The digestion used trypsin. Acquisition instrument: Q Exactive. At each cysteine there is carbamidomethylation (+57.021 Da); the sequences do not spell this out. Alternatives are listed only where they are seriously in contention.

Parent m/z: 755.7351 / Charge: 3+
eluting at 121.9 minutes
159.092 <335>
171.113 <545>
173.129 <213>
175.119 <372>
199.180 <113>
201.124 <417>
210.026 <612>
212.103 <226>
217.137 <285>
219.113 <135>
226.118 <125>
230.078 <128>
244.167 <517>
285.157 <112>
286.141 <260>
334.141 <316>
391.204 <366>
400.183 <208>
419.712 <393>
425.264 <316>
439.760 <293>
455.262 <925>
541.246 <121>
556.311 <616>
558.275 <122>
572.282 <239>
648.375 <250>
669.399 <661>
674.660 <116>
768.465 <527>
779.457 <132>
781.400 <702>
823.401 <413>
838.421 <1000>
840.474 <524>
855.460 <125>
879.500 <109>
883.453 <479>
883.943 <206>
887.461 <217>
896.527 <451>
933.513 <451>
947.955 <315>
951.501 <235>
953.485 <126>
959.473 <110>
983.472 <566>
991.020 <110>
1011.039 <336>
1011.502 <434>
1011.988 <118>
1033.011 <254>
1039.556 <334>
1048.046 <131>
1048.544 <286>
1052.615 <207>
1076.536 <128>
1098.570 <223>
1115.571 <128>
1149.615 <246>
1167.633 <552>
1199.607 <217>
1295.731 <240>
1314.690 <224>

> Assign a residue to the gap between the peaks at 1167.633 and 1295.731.
That is a gap of 128.098, so it matches lysine (K) (residue mass 128.095).

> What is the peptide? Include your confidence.
GINDWGDLVKDGVQVITPNPK (confidence 99%)

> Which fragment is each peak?
ion	m/z
y2+	244.167
y4+	455.262
y5+	556.311
y6+	669.399
y7+	768.465
y8+	896.527
y10+	1052.615
y11+	1167.633
y12+	1295.731
y12++	648.375
y16++	840.474
y17++	933.513
y18++	991.020
y19++	1048.046
b2+	171.113
b3+	285.157
b4+	400.183
b10+	1098.570
b16++	855.460
y8-NH3+	879.500
y8-H2O++	439.760
y11-H2O+	1149.615
internal-PN	212.103
internal-ND	230.078
internal-GDL	286.141
immonium W	159.092
y19++ isotope	1048.544

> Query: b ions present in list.
b2, b3, b4, b10 and b16.

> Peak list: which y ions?
y2, y4, y5, y6, y7, y8, y10, y11, y12, y16, y17, y18 and y19.